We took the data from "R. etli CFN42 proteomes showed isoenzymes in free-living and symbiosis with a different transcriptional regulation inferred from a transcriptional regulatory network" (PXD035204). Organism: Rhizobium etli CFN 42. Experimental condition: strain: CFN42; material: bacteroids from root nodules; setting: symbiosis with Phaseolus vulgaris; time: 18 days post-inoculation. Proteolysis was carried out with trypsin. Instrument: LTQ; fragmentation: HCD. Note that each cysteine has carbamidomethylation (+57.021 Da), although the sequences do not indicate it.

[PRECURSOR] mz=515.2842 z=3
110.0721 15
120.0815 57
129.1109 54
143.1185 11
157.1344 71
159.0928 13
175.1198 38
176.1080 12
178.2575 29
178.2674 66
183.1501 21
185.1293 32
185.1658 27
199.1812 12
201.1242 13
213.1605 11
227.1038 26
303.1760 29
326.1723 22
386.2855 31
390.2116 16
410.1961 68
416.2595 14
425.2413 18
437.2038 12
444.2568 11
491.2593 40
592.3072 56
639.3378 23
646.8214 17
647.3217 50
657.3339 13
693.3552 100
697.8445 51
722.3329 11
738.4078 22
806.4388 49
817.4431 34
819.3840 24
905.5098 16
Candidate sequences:
#1 AIEPQ(+0.98)VVITTTTNR	95%
PTMs: deamidation on Q5; Calculated monoisotopic mass: 1542.8253 Da; Precursor mass error: +3.5 ppm; Share of listed intensity explained: 42%; Cleavages seen: 8 of 13; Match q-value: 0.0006; From protein: Exopolysaccharide export protein (pssN, Q2K587); Position in protein: 167-180; Taxon: Rhizobium etli; Measured neutral mass: 1542.831 Da; Order taken from the database: A1-I2, E3-V6, T12-N13
Identified fragments:
- 157.1344: a2
- 175.1198: y1
- 185.1293: b2
- 326.1723: int PQ(+0.98)V
- 390.2116: y3
- 425.2413: int PQ(+0.98)VV
- 444.2568: y8-H2O²⁺
- 491.2593: y4
- 592.3072: y5
- 639.3378: b6
- 693.3552: y6
- 738.4078: b7
- 806.4388: y7
- 905.5098: y8